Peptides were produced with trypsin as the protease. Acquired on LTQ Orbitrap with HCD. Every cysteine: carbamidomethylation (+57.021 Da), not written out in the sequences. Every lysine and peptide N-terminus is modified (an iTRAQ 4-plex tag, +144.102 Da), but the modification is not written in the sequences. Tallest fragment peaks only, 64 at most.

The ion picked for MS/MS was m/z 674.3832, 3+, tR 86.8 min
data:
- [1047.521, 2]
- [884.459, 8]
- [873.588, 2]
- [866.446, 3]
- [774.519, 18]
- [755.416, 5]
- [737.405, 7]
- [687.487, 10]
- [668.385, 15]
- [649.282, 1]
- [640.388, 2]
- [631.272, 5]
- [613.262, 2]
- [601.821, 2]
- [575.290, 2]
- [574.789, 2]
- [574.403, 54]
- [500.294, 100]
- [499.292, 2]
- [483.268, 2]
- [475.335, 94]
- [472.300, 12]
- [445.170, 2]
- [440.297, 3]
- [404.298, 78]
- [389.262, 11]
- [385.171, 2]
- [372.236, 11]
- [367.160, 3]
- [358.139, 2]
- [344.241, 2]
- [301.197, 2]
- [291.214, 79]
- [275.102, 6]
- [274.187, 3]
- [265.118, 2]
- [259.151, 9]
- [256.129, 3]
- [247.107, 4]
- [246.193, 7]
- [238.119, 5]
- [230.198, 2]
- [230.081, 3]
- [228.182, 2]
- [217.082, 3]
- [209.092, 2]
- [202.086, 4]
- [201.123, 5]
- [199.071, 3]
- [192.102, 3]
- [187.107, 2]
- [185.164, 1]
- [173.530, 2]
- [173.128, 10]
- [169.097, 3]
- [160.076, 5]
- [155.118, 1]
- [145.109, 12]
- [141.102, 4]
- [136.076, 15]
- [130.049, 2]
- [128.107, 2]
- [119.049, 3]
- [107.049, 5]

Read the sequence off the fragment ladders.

Neutral precursor mass: 2020.128 Da, from m/z 674.3832 at charge 3+.

From a start of water plus a proton (19.018), the y ions read from the C-terminal end:
y1 291.214: +272.196 = K(+144.10)
y2 404.298: +113.084 = L/I
y3 475.335: +71.037 = A
y4 574.403: +99.068 = V
y5 687.487: +113.084 = L/I
y6 774.519: +87.032 = S
y7 873.588: +99.069 = V
What remains between the final y ion and the whole peptide (MH+)? 1147.55 = an open gap

b-ion series, N-terminus onward, starting at 1.007 (a proton):
b1 259.151: +258.144 = N with the terminal +144.10
b2 372.236: +113.085 = L/I
b3 500.294: +128.058 = Q
b5 668.385: +168.091 = a mass that would fit A + P
b6 755.416: +87.031 = S
b7 884.459: +129.043 = E
b8 1047.521: +163.062 = Y

The complement of y 873.588 lies 101.03 from b 1047.521: T

Result: NLQ<168.091>SEYTVSLVALK, incomplete where a mass is shown. Leu and Ile weigh the same, so both are written L.

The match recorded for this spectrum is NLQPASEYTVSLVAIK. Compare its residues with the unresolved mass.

168.091 Da is PA, whose residues add up to 168.090.
Total: 2020.145 Da calculated, 2020.128 Da from the precursor.

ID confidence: highly likely, 90%
Peak assignments: imm Y (136.076) | internal PA-CO (141.102) | intact tag (145.109) | internal PA (169.097) | internal TV-CO (173.128) | internal VS (187.107) | internal SE-H2O (199.071) | internal TV (201.123) | internal SE (217.082) | internal PAS-H2O (238.119) | internal YT-H2O (247.107) | internal PAS (256.129) | b1 (259.151) | internal YT (265.118) | y1-NH3 (274.187) | y1 (291.214) | a2 (344.241) | b2 (372.236) | internal PASE (385.171) | y2 (404.298) | a3 (472.300) | y3 (475.335) | b3-NH3 (483.268) | b3 (500.294) | y4 (574.403) | a5 (640.388) | internal PASEYT (649.282) | b5 (668.385) | y5 (687.487) | b6-H2O (737.405) | b6 (755.416) | y6 (774.519) | b7-H2O (866.446) | y7 (873.588) | b7 (884.459) | b8 (1047.521)